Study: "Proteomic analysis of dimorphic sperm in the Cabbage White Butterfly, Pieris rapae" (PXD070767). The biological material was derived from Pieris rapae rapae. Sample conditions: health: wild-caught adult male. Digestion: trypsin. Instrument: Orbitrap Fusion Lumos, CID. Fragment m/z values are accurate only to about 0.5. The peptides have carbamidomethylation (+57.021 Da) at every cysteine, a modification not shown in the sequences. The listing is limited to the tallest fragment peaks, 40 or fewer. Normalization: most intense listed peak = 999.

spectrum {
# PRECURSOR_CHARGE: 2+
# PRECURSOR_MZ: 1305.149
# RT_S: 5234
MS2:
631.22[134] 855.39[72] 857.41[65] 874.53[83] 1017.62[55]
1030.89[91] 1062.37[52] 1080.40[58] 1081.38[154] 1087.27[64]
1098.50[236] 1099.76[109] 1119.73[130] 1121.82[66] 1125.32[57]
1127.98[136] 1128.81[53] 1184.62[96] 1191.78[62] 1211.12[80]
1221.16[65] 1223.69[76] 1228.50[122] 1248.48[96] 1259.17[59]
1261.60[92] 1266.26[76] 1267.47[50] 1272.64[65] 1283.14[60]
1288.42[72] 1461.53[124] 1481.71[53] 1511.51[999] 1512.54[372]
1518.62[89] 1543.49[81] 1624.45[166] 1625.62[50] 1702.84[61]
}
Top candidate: QILPQEYIIPQSTSGYDEIVCR
Estimated confidence: 0.60
Measured neutral mass: 2608.283 Da
Peaks accounted for:
- 1511.51: y13
- 1624.45: y14
- 1127.98: y19++
- 1184.62: y20++
- 1098.50: b9
- 855.39: b7-NH3
- 1081.38: b9-NH3 or y9-NH3
- 1512.54: y13 13C
- 1625.62: y14 13C